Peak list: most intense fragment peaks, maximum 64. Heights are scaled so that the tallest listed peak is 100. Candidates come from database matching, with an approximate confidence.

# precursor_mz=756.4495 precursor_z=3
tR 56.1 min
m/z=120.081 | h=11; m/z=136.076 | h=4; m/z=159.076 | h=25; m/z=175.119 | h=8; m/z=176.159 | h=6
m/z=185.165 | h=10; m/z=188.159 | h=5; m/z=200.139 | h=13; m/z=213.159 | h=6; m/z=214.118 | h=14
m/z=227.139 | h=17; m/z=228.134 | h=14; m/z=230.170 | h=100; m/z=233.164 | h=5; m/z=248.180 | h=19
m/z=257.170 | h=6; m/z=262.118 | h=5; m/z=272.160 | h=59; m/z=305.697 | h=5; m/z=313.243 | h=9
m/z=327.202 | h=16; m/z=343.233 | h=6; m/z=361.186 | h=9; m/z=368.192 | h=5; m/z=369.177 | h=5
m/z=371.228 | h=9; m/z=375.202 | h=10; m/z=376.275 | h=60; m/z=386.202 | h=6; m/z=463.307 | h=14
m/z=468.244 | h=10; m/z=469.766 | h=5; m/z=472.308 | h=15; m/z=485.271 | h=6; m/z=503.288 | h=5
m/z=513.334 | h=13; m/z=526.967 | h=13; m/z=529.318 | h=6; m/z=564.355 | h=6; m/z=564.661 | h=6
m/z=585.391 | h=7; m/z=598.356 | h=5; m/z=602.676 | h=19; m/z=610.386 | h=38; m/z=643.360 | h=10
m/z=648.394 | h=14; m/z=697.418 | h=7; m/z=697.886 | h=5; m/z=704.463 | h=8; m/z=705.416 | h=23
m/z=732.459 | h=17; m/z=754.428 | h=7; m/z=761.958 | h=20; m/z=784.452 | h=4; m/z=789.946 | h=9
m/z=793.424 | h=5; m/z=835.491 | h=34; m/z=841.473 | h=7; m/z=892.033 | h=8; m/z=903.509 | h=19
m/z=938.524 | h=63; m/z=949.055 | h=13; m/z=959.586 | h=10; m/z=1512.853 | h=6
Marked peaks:
230.170  tag ion
938.524  y7
376.275  y1
272.160  b3
610.386  y3
835.491  y11 2+
159.076  b2
705.416  y9 2+
761.958  y10 2+
732.459  internal-FINK(+229.16)
327.202  internal-LVN
472.308  internal-NK(+229.16)
214.118  internal-VN
648.394  y8 2+
228.134  internal-NI
949.055  y13 2+
513.334  y2
200.139  internal-NI-CO
120.081  immonium F
375.202  internal-NIF
185.165  internal-LV-CO
468.244  b5-NH3
371.228  b4
892.033  y12 2+
697.418  y4
585.391  internal-INK(+229.16)
841.473  y6
257.170  y2 2+
343.233  a4
213.159  internal-LV
485.271  b5
305.697  y3 2+
598.356  b6
469.766  y7 2+
784.452  y5
Candidate: SALVNIFINK(+229.16)PGSSPHK(+229.16) (high, 99%)
Modifications: a TMT 6/10/11-plex tag on K10 and a TMT 6/10/11-plex tag on K17
Elemental formula: C98[13C]8H173N25[15N]2O27
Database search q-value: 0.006
Source protein: Hemocyanin type 1 (A0A7R6RYX0)
Precursor neutral mass: 2266.327 Da
Stretches of unproven order: S1-A2

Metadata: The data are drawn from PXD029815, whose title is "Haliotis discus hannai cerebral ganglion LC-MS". Species sampled: Haliotis discus hannai. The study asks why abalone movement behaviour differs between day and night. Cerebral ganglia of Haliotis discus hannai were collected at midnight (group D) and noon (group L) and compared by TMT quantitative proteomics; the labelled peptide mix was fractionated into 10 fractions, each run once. Recorded for this sample: run type: fraction series; material: cerebral ganglion; time of day: 00:00 (group D) and 12:00 (group L) mixed in TMT set. Protease used: trypsin. Fragmentation by HCD; spectra measured on LTQ FT.